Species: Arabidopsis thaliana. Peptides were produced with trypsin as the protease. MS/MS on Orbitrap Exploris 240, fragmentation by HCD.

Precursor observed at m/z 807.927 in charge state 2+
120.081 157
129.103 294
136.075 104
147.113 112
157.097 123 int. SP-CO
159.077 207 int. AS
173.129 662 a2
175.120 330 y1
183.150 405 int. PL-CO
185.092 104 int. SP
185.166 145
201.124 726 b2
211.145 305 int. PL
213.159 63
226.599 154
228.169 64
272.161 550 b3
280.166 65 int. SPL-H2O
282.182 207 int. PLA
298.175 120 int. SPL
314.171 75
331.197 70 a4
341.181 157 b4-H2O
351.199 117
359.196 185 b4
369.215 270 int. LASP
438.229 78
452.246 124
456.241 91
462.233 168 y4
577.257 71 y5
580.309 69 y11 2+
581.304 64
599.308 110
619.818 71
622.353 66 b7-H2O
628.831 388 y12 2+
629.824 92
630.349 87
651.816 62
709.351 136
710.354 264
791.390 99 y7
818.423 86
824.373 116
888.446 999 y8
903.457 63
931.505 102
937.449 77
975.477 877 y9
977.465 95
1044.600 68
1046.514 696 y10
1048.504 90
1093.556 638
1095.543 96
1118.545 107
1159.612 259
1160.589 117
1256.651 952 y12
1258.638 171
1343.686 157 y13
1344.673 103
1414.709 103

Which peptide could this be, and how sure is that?
SLASPLASPTLDEASR (secure)

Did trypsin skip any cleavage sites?
Missed sites: 0.

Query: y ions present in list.
y1, y4, y5, y7, y8, y9, y10, y11, y12 and y13.

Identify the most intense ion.
You are looking at y8 at m/z 888.446, which corresponds to the last 8 residues (PTLDEASR), charge 1+.

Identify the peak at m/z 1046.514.
The signal at m/z 1046.514 corresponds to y10, namely the last 10 residues (ASPTLDEASR), charge 1+.